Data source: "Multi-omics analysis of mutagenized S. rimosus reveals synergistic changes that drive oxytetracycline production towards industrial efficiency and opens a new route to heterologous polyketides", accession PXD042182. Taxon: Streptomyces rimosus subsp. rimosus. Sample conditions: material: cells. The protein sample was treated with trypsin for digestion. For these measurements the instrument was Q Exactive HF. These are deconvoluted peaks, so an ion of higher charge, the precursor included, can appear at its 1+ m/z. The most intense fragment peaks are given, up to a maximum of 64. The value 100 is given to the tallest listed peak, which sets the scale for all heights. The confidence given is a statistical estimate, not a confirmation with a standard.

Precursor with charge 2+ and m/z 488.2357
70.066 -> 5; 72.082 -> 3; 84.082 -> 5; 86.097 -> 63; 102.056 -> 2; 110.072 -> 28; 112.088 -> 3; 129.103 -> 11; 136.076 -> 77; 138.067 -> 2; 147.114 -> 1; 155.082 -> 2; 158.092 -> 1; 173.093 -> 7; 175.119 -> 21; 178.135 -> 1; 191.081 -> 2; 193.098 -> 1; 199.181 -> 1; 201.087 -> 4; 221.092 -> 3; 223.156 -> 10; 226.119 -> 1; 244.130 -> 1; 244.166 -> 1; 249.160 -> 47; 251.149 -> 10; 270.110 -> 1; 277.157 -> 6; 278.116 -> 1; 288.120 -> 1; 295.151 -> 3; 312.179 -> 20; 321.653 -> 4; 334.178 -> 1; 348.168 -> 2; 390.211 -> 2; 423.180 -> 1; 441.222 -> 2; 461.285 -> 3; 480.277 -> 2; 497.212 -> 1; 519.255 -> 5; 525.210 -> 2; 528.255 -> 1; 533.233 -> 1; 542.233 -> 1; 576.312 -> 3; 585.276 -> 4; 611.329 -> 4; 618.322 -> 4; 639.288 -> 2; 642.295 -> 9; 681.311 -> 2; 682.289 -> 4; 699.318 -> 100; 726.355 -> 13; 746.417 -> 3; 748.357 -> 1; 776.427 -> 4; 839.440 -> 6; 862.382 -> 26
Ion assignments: 175.119 = y1 +R, 312.179 = y2 +H, 441.222 = y3 +E, 528.255 = y4 +S, 585.276 = y5 +G, 642.295 = y6 +G, 321.653 = y6++, 699.318 = y7 +G, 862.382 = y8 +Y, 277.157 = b2 +LY, 334.178 = b3 +G, 158.092 = y1-NH3, 295.151 = y2-NH3, 681.311 = y7-H2O, 682.289 = y7-NH3, 423.180 = y8-NH3++, 249.160 = a2, 193.098 = internal YG-CO, 221.092 = internal YG, 278.116 = internal YGG, 86.097 = Imm-L/I, 102.056 = Imm-E, 110.072 = Imm-H, 112.088 = Imm-R-NH3, 136.076 = Imm-Y
Leading candidate: LYGGGSEHR, 0.99
Mods: none; Calculated mass: 974.4570 Da; Mass error: -0.1 ppm; Intensity explained: 77%; Bond coverage: 8 of 8; Protein: glycogen phosphorylase (malP, A0ABY3YXX4); Position in protein: 244-252; Observed mass: 974.457 Da; Residues whose order the peaks leave open: none